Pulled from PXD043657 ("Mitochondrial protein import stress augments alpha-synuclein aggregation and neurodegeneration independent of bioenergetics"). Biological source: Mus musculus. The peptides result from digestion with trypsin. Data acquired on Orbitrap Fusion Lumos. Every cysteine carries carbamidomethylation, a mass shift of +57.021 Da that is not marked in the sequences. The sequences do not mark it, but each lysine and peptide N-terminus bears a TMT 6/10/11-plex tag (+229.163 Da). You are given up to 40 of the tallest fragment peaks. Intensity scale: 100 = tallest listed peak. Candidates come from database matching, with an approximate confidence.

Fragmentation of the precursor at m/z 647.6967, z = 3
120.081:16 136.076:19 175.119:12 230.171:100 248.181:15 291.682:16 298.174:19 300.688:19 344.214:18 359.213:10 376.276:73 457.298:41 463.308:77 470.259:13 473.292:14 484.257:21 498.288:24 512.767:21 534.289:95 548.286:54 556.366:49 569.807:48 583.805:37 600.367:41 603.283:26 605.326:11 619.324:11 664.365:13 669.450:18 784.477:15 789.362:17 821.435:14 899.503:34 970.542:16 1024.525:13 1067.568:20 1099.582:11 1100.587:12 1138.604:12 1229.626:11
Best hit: NLVLDDAEEIHSK - 99%
Modifications: only the fixed ones
Molecular formula: C79[13C]8H143N19[15N]2O28
Theoretical neutral mass: 1940.0621 Da
Precursor error: +3.2 ppm
Share of listed intensity explained: 49%
Bonds covered: 11 of 12
Species: Mus musculus
Neutral mass: 1940.068 Da
Specificity: one end was not made by the enzyme
Order not fixed by the main ion series: E9-I10
Fragment annotation:
cleaved tag	230.171
y_3-H2O++	291.682
y_3++	300.688
b_1	344.214
y_1	376.276
b_2	457.298
y_2	463.308
b_3	556.366
y_3	600.367
b_4	669.450
b_5	784.477
b_6	899.503
b_7	970.542
b_8	1099.582
b_8 isotope	1100.587